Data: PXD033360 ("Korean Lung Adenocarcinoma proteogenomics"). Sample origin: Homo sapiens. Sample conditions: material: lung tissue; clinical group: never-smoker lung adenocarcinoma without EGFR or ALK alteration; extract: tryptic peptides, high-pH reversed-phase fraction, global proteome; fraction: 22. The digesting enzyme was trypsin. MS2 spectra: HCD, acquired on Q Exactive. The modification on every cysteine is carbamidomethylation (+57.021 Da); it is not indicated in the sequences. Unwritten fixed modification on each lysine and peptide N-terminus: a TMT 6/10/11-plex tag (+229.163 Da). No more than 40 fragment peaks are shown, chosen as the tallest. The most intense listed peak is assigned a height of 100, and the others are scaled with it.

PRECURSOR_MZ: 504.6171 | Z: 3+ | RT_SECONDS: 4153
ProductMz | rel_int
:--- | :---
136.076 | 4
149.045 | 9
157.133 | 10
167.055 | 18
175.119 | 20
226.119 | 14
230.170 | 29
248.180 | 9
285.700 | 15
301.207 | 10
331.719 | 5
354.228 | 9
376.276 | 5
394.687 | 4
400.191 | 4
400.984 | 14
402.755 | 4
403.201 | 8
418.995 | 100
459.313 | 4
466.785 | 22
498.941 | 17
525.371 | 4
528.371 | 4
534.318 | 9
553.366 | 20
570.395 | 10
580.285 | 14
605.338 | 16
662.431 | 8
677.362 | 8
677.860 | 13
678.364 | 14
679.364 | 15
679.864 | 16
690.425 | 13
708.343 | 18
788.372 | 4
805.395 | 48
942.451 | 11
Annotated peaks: {"136.076": "imm Y", "175.119": "y1", "226.119": "internal PQ", "230.170": "intact tag", "285.700": "b3²⁺", "301.207": "b1", "354.228": "b4²⁺", "394.687": "y6-NH3²⁺", "400.191": "y3-NH3", "402.755": "b5²⁺", "403.201": "y6²⁺", "466.785": "b6²⁺", "498.941": "parent-NH3³⁺", "553.366": "b3-NH3", "570.395": "b3", "580.285": "y4", "605.338": "b8²⁺", "690.425": "b4-NH3", "708.343": "y5", "788.372": "y6-NH3", "805.395": "y6", "942.451": "y7"}
Match: AIRHPQYNQR (very strong)
Modified residues: only the fixed ones
Elemental formula: C63[13C]4H107N22[15N]O17
Bonds covered: 7 of 9
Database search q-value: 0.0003
Source protein: Cathepsin G (CTSG, P08311)
Location: 94-103
Measured neutral mass: 1510.829 Da
Order not shown by the fragments: I2-R3, Y7-N8